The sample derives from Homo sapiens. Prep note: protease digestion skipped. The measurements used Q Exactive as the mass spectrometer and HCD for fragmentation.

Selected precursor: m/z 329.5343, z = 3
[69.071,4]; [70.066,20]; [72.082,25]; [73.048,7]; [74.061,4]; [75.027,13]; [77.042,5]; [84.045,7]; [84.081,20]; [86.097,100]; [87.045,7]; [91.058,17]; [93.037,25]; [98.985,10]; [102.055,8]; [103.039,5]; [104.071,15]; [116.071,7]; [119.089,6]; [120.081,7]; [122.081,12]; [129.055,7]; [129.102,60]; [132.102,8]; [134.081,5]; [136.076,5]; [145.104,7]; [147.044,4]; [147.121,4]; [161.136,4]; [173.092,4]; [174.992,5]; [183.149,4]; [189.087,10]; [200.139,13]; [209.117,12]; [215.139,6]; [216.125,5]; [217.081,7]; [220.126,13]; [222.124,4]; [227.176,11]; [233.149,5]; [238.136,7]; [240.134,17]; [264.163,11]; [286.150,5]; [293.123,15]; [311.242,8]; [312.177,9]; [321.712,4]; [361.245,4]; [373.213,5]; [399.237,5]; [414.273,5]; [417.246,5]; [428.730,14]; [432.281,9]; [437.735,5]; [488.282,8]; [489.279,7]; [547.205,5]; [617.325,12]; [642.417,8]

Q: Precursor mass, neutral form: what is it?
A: By the relation M = (m/z − 1.00728) × 3, M is 985.581 Da.

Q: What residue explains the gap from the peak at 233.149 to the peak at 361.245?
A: Delta = 128.096; match: lysine (K) (residue mass 128.095).

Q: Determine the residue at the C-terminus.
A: That is leucine or isoleucine (L/I).

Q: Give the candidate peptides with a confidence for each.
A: SEKPIAKTL, probability 99%

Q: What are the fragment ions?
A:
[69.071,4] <n/a>; [70.066,20] <imm(P)>; [72.082,25] <n/a>; [73.048,7] <n/a>; [74.061,4] <imm(T)>; [75.027,13] <n/a>; [77.042,5] <n/a>; [84.045,7] <imm(E-H2O)>; [84.081,20] <imm(K-NH3)>; [86.097,100] <imm(L/I)>; [87.045,7] <n/a>; [91.058,17] <n/a>; [93.037,25] <n/a>; [98.985,10] <n/a>; [102.055,8] <imm(E)>; [103.039,5] <n/a>; [104.071,15] <n/a>; [116.071,7] <n/a>; [119.089,6] <n/a>; [120.081,7] <n/a>; [122.081,12] <n/a>; [129.055,7] <n/a>; [129.102,60] <n/a>; [132.102,8] <y1>; [134.081,5] <n/a>; [136.076,5] <n/a>; [145.104,7] <n/a>; [147.044,4] <n/a>; [147.121,4] <n/a>; [161.136,4] <n/a>; [173.092,4] <b3 2+>; [174.992,5] <n/a>; [183.149,4] <n/a>; [189.087,10] <a2>; [200.139,13] <n/a>; [209.117,12] <n/a>; [215.139,6] <y2-H2O>; [216.125,5] <n/a>; [217.081,7] <b2>; [220.126,13] <n/a>; [222.124,4] <n/a>; [227.176,11] <n/a>; [233.149,5] <y2>; [238.136,7] <n/a>; [240.134,17] <n/a>; [264.163,11] <n/a>; [286.150,5] <n/a>; [293.123,15] <n/a>; [311.242,8] <n/a>; [312.177,9] <n/a>; [321.712,4] <y6 2+>; [361.245,4] <y3>; [373.213,5] <n/a>; [399.237,5] <n/a>; [414.273,5] <y4-H2O>; [417.246,5] <n/a>; [428.730,14] <n/a>; [432.281,9] <y4>; [437.735,5] <n/a>; [488.282,8] <n/a>; [489.279,7] <n/a>; [547.205,5] <n/a>; [617.325,12] <n/a>; [642.417,8] <y6>

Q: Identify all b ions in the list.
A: b2 and b3.

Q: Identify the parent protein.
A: Zinc finger protein 318 (ZNF318, Q5VUA4), residues 1642 to 1650.

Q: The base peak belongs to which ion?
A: You are looking at imm(L/I) at m/z 86.097, which corresponds to the immonium ion of leucine or isoleucine.

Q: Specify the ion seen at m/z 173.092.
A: The peak at m/z 173.092 belongs to b3 2+, i.e. the first 3 residues (SEK), charge 2+.